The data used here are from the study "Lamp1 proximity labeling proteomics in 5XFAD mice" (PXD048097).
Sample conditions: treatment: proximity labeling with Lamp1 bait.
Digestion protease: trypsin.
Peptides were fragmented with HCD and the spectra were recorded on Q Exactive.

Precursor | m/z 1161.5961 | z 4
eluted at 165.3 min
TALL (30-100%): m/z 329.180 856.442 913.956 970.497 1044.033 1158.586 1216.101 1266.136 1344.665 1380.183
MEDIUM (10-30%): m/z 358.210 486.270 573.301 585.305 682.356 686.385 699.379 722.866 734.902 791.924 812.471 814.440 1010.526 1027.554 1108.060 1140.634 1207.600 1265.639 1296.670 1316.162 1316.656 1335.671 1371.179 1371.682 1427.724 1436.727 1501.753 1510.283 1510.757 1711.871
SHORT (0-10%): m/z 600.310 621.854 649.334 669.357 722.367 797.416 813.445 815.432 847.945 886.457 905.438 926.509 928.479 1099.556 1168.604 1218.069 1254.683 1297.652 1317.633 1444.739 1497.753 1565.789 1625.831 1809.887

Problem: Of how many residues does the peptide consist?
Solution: It contains 40 residues.

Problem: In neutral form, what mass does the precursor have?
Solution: 4642.355 Da. Working: subtract the proton mass 1.00728 from the m/z, then multiply by 4.

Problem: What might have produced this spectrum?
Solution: TNIPFLQNVLNNQQFLAGTVDTQFIDENPELFQLRPAQNR
ID confidence: 0.99

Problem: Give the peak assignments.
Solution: 329.180 b3 | 358.210 int(IPF) | 486.270 int(PFLQ) | 573.301 b5 | 585.305 y5 | 600.310 int(PFLQN) | 621.854 y10 2+ | 669.357 b6-NH3 | 686.385 b6 | 699.379 int(PFLQNV) | 734.902 y12 2+ | 791.924 y13 2+ | 797.416 b7-NH3 | 814.440 b7 | 856.442 y14 2+ | 905.438 y15-NH3 2+ | 913.956 y15 2+ | 928.479 b8 | 970.497 y16 2+ | 1010.526 b9-NH3 | 1027.554 b9 | 1044.033 y17 2+ | 1099.556 y18-NH3 2+ | 1108.060 y18 2+ | 1140.634 b10 | 1158.586 y19 2+ | 1216.101 y20 2+ | 1254.683 b11 | 1265.639 y21 2+ | 1266.136 y21 2+ isotope | 1316.162 y22 2+ | 1316.656 y22 2+ isotope | 1335.671 y23-H2O 2+ | 1344.665 y23 2+ | 1371.179 y24-H2O 2+ | 1371.682 y24-NH3 2+ | 1380.183 y24 2+ | 1427.724 y25-H2O 2+ | 1436.727 y25 2+ | 1501.753 y26-NH3 2+ | 1711.871 y14 | 1809.887 y15-NH3

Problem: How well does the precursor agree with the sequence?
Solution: Error in ppm: -0.3 (calculated m/z 1161.5965).